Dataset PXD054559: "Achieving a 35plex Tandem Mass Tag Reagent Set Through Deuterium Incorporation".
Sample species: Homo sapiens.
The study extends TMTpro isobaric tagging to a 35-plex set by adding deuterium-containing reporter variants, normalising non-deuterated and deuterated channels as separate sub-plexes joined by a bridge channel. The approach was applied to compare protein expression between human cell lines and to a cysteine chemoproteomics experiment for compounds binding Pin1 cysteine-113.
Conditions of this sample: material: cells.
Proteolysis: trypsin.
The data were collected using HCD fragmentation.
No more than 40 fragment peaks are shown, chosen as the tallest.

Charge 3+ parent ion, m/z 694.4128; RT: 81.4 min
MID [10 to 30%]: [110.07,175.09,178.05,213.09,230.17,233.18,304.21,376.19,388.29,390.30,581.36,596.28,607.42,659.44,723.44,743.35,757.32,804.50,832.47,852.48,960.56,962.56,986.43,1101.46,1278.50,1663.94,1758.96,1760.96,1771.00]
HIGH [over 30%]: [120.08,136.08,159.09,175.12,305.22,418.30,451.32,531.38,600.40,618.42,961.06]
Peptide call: unknown